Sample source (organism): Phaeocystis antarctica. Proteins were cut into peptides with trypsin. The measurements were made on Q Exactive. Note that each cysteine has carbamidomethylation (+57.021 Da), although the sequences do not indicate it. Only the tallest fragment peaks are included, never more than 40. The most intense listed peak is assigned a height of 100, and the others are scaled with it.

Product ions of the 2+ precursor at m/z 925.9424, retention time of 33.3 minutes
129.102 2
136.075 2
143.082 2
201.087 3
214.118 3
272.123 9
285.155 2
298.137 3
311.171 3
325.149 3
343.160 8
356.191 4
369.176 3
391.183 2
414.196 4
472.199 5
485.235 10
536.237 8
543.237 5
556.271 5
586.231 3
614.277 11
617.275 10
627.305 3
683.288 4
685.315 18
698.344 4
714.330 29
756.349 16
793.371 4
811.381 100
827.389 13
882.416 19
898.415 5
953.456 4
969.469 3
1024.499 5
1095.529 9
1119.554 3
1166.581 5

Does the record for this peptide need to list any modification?
Modifications to report: none.

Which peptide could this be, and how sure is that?
1. AAEAEAAAAAAAAPPPEDEK | 99%

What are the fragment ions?
129.102 [y1-H2O] | 143.082 [b2] | 201.087 [internal AE] | 214.118 [internal AAA] | 272.123 [b3] | 285.155 [internal AAAA] | 311.171 [internal AAAP] | 325.149 [b4-H2O] | 343.160 [b4] | 391.183 [y3] | 472.199 [b5] | 536.237 [internal PPPED] | 543.237 [b6] | 614.277 [b7] | 617.275 [y5] | 685.315 [b8] | 714.330 [y6] | 756.349 [b9] | 793.371 [y7-H2O] | 811.381 [y7] | 827.389 [b10] | 882.416 [y8] | 898.415 [b11] | 953.456 [y9] | 969.469 [b12] | 1024.499 [y10] | 1095.529 [y11] | 1119.554 [b14-H2O] | 1166.581 [y12]

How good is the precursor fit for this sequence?
The expected m/z is 925.9420, making the error +0.5 ppm.

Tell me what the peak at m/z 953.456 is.
Peak at m/z 953.456, assigned y9: the last 9 residues (AAPPPEDEK), charge 1+.

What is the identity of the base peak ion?
m/z 811.381 is identified as y7, representing the last 7 residues (PPPEDEK), charge 1+.